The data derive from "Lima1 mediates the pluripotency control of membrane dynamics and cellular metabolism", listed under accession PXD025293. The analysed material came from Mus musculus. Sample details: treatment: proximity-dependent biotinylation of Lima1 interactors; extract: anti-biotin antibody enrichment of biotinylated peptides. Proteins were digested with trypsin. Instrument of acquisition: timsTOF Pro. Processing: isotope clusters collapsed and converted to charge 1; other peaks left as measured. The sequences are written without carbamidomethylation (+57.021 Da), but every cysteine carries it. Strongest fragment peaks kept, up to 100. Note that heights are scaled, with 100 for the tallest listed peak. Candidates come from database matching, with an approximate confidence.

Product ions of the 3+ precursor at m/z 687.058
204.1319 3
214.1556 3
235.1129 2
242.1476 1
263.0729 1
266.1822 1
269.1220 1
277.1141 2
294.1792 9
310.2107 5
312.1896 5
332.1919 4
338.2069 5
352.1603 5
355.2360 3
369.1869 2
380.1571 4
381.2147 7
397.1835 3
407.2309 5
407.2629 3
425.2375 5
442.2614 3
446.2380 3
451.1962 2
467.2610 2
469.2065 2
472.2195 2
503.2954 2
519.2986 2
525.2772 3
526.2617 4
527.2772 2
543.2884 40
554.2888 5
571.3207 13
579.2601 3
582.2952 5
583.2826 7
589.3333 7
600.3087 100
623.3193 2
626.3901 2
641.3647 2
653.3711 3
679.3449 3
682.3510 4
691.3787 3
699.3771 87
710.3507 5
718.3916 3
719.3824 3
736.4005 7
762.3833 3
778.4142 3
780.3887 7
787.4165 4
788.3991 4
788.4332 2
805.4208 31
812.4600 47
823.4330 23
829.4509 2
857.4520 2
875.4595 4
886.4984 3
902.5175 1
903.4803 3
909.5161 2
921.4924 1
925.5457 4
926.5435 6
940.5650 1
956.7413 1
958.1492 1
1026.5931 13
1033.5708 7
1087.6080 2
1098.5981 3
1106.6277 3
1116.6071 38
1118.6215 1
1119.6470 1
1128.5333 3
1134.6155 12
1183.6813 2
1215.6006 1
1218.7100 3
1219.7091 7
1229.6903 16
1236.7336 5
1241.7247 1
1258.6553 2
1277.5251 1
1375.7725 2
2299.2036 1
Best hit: QIISFFSPLTILVGPNGAGK
Assignment confidence: high
Other contenders: none in contention
Molecular formula: C97H155N23O26
Share of listed intensity explained: 77%
Protein: DNA repair protein RAD50 (Rad50, P70388)
Observed mass: 2058.152 Da
Order not fixed by the main ion series: Q1-I2, P8-L9, G17-A18, G19-K20
Matched peaks: 204.1319: y2; 214.1556: a2; 242.1476: b2; 269.1220: internal GPN; 294.1792: internal PLT-H2O; 312.1896: internal PLT; 332.1919: y4; 338.2069: b3-NH3; 355.2360: b3; 397.1835: internal PNGAG; 425.2375: b4-NH3; 442.2614: b4; 446.2380: y5; 469.2065: internal SFFS; 526.2617: y6-NH3; 543.2884: y6; 571.3207: b5-H2O; 583.2826: y7-NH3; 589.3333: b5; 600.3087: y7; 682.3510: y8-NH3; 699.3771: y8; 718.3916: b6-H2O; 736.4005: b6; 805.4208: b7-H2O; 812.4600: y9; 823.4330: b7; 909.5161: y18^2; 925.5457: y10; 1026.5931: y11; 1033.5708: b9; 1106.6277: a10; 1116.6071: b10-H2O; 1134.6155: b10; 1218.7100: y13-H2O; 1219.7091: y13-NH3; 1229.6903: b11-H2O; 1236.7336: y13